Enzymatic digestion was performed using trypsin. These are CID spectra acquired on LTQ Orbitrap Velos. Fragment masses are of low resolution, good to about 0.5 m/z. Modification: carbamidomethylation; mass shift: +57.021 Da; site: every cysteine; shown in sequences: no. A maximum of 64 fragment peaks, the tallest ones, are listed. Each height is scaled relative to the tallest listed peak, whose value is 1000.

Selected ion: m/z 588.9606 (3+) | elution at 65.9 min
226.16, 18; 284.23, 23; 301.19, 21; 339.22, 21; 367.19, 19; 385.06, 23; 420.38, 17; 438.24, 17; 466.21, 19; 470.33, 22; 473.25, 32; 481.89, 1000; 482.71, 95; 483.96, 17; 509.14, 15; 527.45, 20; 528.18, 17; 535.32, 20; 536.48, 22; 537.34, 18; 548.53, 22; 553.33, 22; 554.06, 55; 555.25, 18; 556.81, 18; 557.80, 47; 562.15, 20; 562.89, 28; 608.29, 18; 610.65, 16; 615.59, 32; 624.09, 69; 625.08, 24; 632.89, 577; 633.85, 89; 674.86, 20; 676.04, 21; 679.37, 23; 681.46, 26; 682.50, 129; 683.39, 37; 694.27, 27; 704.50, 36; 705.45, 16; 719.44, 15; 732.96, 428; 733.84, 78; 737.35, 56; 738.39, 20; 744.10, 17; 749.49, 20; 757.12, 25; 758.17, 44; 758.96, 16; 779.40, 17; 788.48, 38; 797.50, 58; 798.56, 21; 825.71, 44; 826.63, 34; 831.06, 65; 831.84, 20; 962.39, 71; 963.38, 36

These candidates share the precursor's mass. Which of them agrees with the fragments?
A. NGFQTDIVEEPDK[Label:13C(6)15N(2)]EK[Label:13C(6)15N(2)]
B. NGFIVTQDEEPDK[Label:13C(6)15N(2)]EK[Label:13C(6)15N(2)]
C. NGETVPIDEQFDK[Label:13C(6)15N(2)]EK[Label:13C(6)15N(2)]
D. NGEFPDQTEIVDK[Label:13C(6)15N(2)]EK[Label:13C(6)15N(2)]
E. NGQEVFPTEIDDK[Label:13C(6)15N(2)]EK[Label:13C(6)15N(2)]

The answer is C, NGETVPIDEQFDK[Label:13C(6)15N(2)]EK[Label:13C(6)15N(2)]. b and y ions that find a matching peak: 6 for A, 5 for B, 12 for C, 10 for D and 8 for E.

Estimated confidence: 99%
Identified fragments: 301.19 [b3], 470.33 [y7^2], 535.32 [y4], 632.89 [y10^2], 682.50 [y5 or y11^2], 732.96 [y12^2]